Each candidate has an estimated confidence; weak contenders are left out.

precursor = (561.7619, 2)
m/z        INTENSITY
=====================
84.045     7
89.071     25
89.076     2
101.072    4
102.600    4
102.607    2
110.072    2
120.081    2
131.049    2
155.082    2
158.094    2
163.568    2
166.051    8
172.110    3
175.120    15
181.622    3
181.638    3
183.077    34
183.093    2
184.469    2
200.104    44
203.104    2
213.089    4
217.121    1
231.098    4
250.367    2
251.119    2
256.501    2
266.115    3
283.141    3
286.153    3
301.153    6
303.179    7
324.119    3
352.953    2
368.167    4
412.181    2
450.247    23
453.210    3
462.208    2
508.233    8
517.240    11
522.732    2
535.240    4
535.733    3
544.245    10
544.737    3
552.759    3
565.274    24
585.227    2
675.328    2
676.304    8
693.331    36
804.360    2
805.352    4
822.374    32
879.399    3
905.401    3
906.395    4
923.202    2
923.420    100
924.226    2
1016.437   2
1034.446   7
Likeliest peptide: AQTEQDFQR
Reliability: firm
Monoisotopic mass: 1121.5102 Da
Mass error: -0.8 ppm
Cleavages seen: 7 of 8
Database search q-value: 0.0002
Matched peaks: y7 923.420 | b2 200.104 | y5 693.331 | b2-NH3 183.077 | y6 822.374 | y4 565.274 | y3 450.247 | y1 175.120 | y8-H2O(2+) 517.240 | y5-NH3 676.304 | imm E-H2O 84.045 | y8-NH3 1034.446 | y2 303.179 | b3 301.153 | internal-TE-H2O 213.089 | internal-TE 231.098 | imm Q 101.072 | y6-NH3 805.352 | y7-NH3 906.395 | y7-H2O 905.401 | y2-NH3 286.153 | y7-H2O(2+) 453.210 | y4(2+) 283.141 | prec-H2O(2+) 552.759 | a2 172.110 | internal-TE-CO 203.104 | imm F 120.081 | y6-H2O 804.360 | y5-H2O 675.328 | b4-H2O 412.181 | y1-NH3 158.094 | y7(2+) 462.208

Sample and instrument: Species: Arabidopsis thaliana. Sample conditions: genotype: DCS3 overexpression (HA tag); treatment: immunoprecipitation bait DCS3 (HA tag). The peptides result from digestion with trypsin. The instrument in this experiment was Orbitrap Fusion; ions were fragmented by HCD.